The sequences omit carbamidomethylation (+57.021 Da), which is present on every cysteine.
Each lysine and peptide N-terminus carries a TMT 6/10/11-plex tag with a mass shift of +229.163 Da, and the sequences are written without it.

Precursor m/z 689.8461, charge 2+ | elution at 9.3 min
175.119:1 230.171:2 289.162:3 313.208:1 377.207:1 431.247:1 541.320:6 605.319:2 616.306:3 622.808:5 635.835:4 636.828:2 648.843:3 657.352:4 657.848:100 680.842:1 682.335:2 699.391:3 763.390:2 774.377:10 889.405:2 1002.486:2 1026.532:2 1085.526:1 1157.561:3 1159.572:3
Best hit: M[Oxidation]LDGTPTEGGR, almost certain
Formula: C53[13C]4H96N15[15N]O21S
Calculated monoisotopic mass: 1377.6761 Da
Protein's organism: Chlamydomonas reinhardtii
Fragment ions: 175.119 (y(1)+); 230.171 (whole tag); 289.162 (y(3)+); 377.207 (b(1)+); 541.320 (b(3)-CH4SO+); 605.319 (b(3)+); 616.306 (y(6)+); 657.848 (p-CH4SO++); 680.842 (p-H2O++); 699.391 (b(5)-CH4SO+); 763.390 (b(5)+); 774.377 (y(8)+); 889.405 (y(9)+); 1002.486 (y(10)+); 1026.532 (b(8)-CH4SO+)

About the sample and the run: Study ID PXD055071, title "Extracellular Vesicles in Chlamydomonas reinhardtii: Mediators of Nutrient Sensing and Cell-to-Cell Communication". Origin (species): Chlamydomonas reinhardtii. Proteolysis was carried out with trypsin. Recorded with HCD fragmentation (instrument: Orbitrap Fusion).